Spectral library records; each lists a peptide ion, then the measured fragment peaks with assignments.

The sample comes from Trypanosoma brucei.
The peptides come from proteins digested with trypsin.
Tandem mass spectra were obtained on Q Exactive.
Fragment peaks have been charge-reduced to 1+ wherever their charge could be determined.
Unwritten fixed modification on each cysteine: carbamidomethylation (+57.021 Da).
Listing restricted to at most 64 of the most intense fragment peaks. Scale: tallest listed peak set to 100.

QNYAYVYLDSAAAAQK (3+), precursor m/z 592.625
101.071 7 a1
102.055 6
120.081 25
129.102 16 y1-H2O
130.086 8 y1-NH3
136.076 100 imm Y
147.113 22 y1
175.119 8
183.077 11
185.129 5
199.181 42
200.103 22 AQ internal
212.103 10
215.139 22
227.176 23
229.118 6 LD internal
243.134 8
249.160 12 YL-CO internal
258.144 8 y2-NH3
275.172 7 y2
277.153 7 YL internal
278.113 8 NY internal
285.010 7
346.209 12 y3
349.155 7
349.191 6
355.071 23
389.145 8 b3-NH3
391.235 6
392.182 7 YLD internal
406.172 5 b3
417.246 10 y4
460.183 14 b4-NH3
477.209 6 b4
488.283 20 y5
529.287 9
559.320 10 y6
576.281 5
623.250 10 b5-NH3
640.274 13 b5
646.353 21 y7
676.351 10
690.385 6
694.320 6
716.408 11
722.316 12 b6-NH3
739.342 18 b6
744.357 6 y8-NH3
761.380 47 y8
770.425 8
771.426 11
841.462 15
842.464 29
874.464 13 y9
885.378 5 b7-NH3
902.400 7 b7
920.496 15
954.550 6
955.548 22
957.545 17
984.489 17
1037.529 5 y10
1148.580 13
1425.703 9
Estimated probability: 99%

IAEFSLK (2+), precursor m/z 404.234
102.056 4 imm E
110.072 6
116.071 5
120.081 43 imm F
129.103 24 y1-H2O
130.065 3
130.086 11 y1-NH3
136.076 14
143.082 3
143.118 7
147.113 27 y1
157.134 64 a2
161.093 3
171.113 3
173.092 3 AE-CO internal
173.129 9 SL-CO internal
175.119 11
183.113 2 SL-H2O internal
185.129 25 b2
185.164 4
187.144 3
201.087 8 AE internal
201.124 8 SL internal
210.026 5
219.080 4
219.113 3
219.150 5
229.118 5
235.108 3 FS internal
240.134 3
247.075 7
258.146 14
260.197 14 y2
276.156 10
277.115 3
322.188 5
328.130 3
330.180 3
346.141 12 EFS-H2O internal
347.229 20 y3
364.150 6 EFS internal
375.227 8
383.192 4
417.177 8
435.187 8 AEFS internal
446.262 8
494.298 24 y4
502.265 5
506.265 4
529.345 2
530.260 3 b5-H2O
530.348 5
559.348 3
593.328 2
594.333 3
605.331 12 y5-H2O
621.292 20
623.344 43 y5
637.331 7
676.369 3 y6-H2O
694.379 100 y6
695.306 4
734.376 4
756.337 5
Estimated probability: 99%